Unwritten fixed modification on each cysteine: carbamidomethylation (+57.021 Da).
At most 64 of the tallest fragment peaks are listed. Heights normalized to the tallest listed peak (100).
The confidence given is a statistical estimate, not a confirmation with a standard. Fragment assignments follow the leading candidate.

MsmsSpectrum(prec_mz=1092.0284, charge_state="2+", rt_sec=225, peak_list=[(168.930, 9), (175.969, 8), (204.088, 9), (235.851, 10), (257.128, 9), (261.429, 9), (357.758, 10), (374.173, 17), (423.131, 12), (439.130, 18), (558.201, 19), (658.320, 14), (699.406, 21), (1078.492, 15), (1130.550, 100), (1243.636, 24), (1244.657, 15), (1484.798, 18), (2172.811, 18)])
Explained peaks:
- PFE internal, 374.173
- CDF internal, 423.131
- b3, 439.130
- y5, 658.320
- y9, 1130.550
- y10, 1243.636
Likeliest peptide: YCDFLGAILPFEVGYYQK [probable]
Modified residues: only the fixed ones | Bonds covered: 4 of 17 | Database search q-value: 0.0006 | Protein: Lipid-A-disaccharide synthase (lpxB, O25537) | Residues: 125-142 | Measured neutral mass: 2182.042 Da | Stretches of unproven order: Y1-D3, F4-I8, P10-V13, G14-K18

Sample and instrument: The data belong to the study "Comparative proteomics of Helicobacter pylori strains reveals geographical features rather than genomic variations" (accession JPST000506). Conditions of this sample: organism: Helicobacter pylori. Proteolysis was carried out with trypsin.